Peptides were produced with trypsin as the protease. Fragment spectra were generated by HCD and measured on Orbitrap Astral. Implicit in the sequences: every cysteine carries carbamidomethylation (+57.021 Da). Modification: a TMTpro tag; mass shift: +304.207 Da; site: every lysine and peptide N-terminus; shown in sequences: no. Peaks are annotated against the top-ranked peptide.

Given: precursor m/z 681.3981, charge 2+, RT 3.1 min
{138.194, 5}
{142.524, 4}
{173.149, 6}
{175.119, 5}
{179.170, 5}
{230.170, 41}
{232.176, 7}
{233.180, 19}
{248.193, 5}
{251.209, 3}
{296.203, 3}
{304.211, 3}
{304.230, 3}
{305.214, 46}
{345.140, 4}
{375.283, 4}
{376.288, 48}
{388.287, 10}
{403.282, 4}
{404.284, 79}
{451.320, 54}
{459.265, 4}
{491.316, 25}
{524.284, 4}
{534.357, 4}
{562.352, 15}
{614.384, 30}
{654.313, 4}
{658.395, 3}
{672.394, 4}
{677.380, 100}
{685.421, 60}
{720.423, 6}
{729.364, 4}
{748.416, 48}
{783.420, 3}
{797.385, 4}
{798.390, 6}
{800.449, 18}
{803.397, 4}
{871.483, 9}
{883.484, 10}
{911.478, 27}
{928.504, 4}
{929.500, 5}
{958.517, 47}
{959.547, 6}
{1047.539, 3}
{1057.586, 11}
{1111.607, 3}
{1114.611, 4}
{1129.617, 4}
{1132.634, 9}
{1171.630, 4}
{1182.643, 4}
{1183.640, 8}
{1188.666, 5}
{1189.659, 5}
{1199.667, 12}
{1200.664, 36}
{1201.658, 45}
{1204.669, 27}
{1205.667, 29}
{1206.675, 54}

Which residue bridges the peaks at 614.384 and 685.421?
A residue mass of 71.037, that of alanine (A), matches the observed gap of 71.037.

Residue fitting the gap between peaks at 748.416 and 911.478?
Subtraction gives 163.062, which matches the residue mass of tyrosine (Y) (163.063).

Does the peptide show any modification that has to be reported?
No modifications to list.

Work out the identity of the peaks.
451.320 y1 | 614.384 y2 | 685.421 y3 | 800.449 y4 | 871.483 y5 | 958.517 y6 | 404.284 b1 | 491.316 b2 | 562.352 b3 | 677.380 b4 | 748.416 b5 | 911.478 b6 | 783.420 y4-17 | 376.288 a1 | 534.357 a3 | 720.423 a5 | 883.484 a6 | 672.394 prec-18(2+) | 345.140 SADA internal | 305.214 tag ion

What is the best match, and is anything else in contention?
VSADAYK 99%

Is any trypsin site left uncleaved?
The peptide contains none.

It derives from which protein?
2',3'-cyclic-nucleotide 3'-phosphodiesterase (CNP, P09543), residues 81 to 87.

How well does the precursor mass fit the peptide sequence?
Taking 681.3997 as the calculated m/z, the error equals -2.3 ppm.